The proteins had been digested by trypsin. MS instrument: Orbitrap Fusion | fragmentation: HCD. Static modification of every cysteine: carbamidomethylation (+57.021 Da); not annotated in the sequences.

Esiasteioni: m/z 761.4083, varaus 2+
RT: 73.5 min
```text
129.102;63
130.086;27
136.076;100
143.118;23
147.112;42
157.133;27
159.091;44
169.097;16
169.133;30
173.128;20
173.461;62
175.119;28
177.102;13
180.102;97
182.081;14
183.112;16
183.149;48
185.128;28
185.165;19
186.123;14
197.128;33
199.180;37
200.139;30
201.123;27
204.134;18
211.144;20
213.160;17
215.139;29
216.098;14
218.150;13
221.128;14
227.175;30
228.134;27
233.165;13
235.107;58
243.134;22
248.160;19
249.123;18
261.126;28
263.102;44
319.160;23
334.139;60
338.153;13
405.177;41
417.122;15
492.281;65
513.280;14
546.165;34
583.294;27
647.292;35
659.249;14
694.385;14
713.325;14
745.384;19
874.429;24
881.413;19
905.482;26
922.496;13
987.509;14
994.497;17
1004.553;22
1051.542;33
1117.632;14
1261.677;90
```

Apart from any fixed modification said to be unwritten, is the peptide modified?
No, there is none to report.

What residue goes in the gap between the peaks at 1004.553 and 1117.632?
Gap of 113.079 observed, consistent with residue mass 113.084 for leucine or isoleucine (L/I).

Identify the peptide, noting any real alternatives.
DFAAIVYHLPFTK
Reliability: 99%

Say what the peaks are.
y(1)-H2O = 129.10 | y(1)-NH3 = 130.09 | Y immonium = 136.08 | y(1) = 147.11 | a(2) = 235.11 | y(2) = 248.16 | b(2) = 263.10 | b(3) = 334.14 | b(4) = 405.18 | y(4) = 492.28 | internal IVYH = 513.28 | y(7) = 905.48 | y(8) = 1004.55 | y(9) = 1117.63

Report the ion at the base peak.
The identity of the m/z 136.076 peak is Y immonium: the immonium ion of tyrosine.